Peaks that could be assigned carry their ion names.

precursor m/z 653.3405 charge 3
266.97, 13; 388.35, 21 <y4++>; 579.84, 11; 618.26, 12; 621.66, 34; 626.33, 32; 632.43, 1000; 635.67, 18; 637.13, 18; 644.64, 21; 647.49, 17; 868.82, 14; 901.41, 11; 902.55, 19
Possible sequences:
- (tmt)-SQYEVM(ox)AEQN(deam)RK(tmt) (55%)
- (tmt)-SQYEVM(ox)AEQNR(cit)K(tmt) (5%)
Localization is not certain.
Measured neutral mass: 1957.000 Da

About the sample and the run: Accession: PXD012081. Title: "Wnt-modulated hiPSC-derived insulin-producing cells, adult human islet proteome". Source species: Homo sapiens. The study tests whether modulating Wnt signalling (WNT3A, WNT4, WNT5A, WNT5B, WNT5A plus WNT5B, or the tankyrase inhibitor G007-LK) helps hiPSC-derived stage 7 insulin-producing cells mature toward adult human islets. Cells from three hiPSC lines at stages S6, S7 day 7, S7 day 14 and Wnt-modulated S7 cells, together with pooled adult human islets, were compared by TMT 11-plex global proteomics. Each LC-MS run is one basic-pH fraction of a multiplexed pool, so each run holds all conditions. Sample details: run type: fraction series; material: hiPSC-derived pancreatic endocrine cells and adult pancreatic islets (mixed in TMT pool); extract: basic pH reversed-phase peptide fraction. Protease: trypsin. Instrument used: Orbitrap Fusion. Fragmentation used: CID. Fragment tolerance: 0.5 m/z.